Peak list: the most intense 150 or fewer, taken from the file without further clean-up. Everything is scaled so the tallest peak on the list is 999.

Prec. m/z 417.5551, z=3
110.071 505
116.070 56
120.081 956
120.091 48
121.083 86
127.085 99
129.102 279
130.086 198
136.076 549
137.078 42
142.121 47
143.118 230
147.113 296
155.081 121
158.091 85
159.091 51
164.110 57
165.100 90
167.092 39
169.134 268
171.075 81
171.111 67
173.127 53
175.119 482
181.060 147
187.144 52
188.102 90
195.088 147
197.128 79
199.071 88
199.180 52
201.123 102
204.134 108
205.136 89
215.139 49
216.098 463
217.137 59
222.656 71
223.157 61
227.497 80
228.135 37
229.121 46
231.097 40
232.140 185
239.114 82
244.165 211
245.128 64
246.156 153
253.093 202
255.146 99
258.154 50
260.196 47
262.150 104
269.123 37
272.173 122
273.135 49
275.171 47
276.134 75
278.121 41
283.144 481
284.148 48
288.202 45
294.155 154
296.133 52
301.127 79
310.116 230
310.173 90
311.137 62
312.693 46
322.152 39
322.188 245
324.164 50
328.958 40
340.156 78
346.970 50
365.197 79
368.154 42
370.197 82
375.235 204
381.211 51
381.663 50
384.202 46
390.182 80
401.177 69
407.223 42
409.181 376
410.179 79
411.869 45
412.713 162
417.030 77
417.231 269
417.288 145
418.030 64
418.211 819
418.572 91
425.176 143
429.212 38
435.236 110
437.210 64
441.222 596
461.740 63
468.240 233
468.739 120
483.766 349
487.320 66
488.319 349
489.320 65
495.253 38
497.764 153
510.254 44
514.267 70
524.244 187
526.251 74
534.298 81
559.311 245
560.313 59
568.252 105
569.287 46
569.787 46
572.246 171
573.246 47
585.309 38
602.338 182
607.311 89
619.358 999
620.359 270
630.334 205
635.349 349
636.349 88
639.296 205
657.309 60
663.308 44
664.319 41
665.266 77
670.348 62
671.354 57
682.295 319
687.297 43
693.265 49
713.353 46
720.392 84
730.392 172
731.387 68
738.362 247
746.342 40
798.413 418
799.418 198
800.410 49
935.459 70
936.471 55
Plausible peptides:
1. ITTHYTVYPR - 99%
Modifications: none
Theoretical neutral mass: 1249.6455 Da
Matched intensity: 19%
Protein: Electron transfer flavoprotein-ubiquinone oxidoreductase, mitochondrial (ETFDH, Q2KIG0)
Neutral mass: 1249.643 Da
Order not fixed by the main ion series: none
Fragment matches: y1 175.119, y2 272.173, y3 435.236, y4 534.298, y5 635.349, y6 798.413, y7 935.459, y7^2 468.240, y9^2 569.287, b2 215.139, y1-NH3 158.091, y2-NH3 255.146, y8-NH3^2 510.254, b2-H2O 197.128, a2 187.144, imm H 110.071, imm Y 136.076, imm Y M+1 137.078, y7^2 M+1 468.739, y9^2 M+1 569.787, y5 M+1 636.349, y6 M+1 799.418, y7 M+1 936.471

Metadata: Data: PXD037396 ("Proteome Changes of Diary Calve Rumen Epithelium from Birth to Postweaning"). Taxon: Bos taurus. Sample conditions: strain: Holstein; material: rumen epithelium. Proteolysis: trypsin. For these measurements the instrument was Q Exactive HF and fragmentation was done by HCD.